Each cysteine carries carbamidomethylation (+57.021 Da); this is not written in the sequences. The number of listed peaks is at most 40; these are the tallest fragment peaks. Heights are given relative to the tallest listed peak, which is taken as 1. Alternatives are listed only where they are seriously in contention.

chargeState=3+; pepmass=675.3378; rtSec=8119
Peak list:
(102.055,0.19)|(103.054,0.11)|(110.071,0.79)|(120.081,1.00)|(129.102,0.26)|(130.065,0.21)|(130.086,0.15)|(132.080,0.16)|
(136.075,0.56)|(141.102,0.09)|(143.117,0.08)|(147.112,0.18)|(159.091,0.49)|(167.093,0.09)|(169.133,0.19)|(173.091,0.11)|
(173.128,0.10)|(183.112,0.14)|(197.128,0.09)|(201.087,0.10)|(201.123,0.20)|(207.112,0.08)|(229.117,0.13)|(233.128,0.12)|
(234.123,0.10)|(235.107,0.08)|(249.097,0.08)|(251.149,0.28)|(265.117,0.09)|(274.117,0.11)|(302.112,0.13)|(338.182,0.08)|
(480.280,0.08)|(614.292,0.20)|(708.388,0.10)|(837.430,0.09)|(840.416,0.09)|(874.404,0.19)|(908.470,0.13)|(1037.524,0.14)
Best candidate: LHSEFPYIEAEVEYAVK
Posterior probability: 0.99
PTMs: none; Theoretical neutral mass: 2022.9939 Da; Share of listed intensity explained: 66%; Cleavages seen: 9 of 16; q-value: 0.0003; Measured neutral mass: 2022.992 Da
Labelled peaks: {"immonium F": 120.081, "immonium H": 110.071, "immonium Y": 136.075, "b2": 251.149, "y1-H2O": 129.102, "internal EV-CO": 201.123, "b5": 614.292, "immonium E": 102.055, "b7": 874.404, "y1": 147.112, "y1-NH3": 130.086, "y8": 908.470, "internal EV": 229.117, "internal EA-CO": 173.091, "y6": 708.388, "internal EA": 201.087, "y7": 837.430, "internal YA-CO": 207.112, "y4": 480.280, "internal YA": 235.107, "b3": 338.182}

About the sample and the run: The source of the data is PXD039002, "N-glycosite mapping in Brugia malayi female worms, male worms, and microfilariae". Species sampled: Brugia malayi. Conditions of this sample: material: microfilariae; time: microfilariae; treatment: PNGase F deglycosylation in 18O water; extract: total tryptic peptides (no enrichment). Peptides were produced with trypsin as the protease. Recorded with HCD fragmentation (instrument: Q Exactive).